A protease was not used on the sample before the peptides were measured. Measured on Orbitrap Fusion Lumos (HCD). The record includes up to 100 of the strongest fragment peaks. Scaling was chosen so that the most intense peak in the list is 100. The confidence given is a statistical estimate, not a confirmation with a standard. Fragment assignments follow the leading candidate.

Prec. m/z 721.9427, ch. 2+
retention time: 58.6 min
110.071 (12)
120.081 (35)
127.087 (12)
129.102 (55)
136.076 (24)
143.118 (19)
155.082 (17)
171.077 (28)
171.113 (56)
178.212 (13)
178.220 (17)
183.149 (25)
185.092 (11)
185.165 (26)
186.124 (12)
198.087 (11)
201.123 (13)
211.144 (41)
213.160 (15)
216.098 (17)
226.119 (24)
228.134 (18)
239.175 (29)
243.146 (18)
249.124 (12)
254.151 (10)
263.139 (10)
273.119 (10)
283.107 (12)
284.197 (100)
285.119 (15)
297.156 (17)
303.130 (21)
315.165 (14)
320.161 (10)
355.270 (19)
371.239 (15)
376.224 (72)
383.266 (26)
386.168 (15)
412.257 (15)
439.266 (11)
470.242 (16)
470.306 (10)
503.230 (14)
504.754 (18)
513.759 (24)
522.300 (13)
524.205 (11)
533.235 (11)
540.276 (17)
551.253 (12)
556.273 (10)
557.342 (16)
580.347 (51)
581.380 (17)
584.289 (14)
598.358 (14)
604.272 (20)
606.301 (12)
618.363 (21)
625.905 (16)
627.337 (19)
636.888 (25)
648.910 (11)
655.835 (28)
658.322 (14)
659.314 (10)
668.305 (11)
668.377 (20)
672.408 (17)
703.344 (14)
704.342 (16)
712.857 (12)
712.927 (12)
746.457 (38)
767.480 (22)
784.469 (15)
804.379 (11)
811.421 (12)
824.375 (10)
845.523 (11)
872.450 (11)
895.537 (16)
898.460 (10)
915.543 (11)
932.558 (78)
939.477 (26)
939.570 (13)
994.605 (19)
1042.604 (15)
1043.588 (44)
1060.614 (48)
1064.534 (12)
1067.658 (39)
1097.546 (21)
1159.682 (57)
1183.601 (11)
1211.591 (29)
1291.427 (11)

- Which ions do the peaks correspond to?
  y3 (376.22), y5 (618.36), y6 (746.46), y7 (845.52), y8 (932.56), y9 (1060.61), y10 (1159.68), y10^2+ (580.35), y11^2+ (636.89), y12^2+ (672.41), b2 (171.11), b3 (284.20), b4 (383.27), b6 (598.36), b9 (939.57), b10 (1067.66), y9-18 (1042.60), y9-17 (1043.59), y9-17^2+ (522.30), a2 (143.12), a4 (355.27), internal VQS-18 (297.16), internal VQS (315.17), internal KNK (371.24), internal AIVQ (412.26), internal VKNK (470.31), imm(F) (120.08)

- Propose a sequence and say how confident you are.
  {"VAIVQSVKNKPLF": "99%"}